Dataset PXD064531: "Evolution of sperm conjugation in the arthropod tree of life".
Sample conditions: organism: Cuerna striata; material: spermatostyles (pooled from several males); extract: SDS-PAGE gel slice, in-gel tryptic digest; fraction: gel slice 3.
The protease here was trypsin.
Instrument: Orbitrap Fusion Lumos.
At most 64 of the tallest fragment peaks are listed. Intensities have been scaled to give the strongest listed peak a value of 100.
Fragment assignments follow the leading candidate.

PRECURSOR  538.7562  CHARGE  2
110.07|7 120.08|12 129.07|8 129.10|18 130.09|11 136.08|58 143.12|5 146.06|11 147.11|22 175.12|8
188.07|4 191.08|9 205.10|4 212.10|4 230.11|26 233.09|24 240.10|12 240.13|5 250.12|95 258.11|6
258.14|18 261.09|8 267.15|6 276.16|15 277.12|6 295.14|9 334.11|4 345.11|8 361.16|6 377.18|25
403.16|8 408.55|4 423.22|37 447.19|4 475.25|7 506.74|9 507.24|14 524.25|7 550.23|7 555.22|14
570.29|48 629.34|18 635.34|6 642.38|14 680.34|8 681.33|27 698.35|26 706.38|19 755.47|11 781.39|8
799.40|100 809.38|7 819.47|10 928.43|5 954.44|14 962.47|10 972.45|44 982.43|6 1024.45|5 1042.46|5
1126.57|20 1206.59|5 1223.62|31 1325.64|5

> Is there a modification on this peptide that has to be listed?
No modifications to list.

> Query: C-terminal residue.
The residue is lysine (K).

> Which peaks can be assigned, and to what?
{"120.08": "immonium F", "129.10": "y1-H2O", "130.09": "y1-NH3", "136.08": "immonium Y", "147.11": "y1", "212.10": "int(TQ-H2O)", "230.11": "int(TQ)", "250.12": "a2", "258.14": "y2-H2O", "261.09": "b2-NH3", "267.15": "int(FF-CO)", "276.16": "y2", "277.12": "int(FE)", "295.14": "int(FF)", "361.16": "b3-H2O", "377.18": "int(TQF)", "423.22": "y3", "524.25": "int(TQFF)", "570.29": "y4", "680.34": "y5-H2O", "681.33": "y5-NH3", "698.35": "y5", "781.39": "y6-H2O", "799.40": "y6", "962.47": "y7"}

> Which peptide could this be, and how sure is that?
NYTQFFEK (99%)

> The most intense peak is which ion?
For m/z 799.40, the assignment is y6: the last 6 residues (TQFFEK), charge 1+.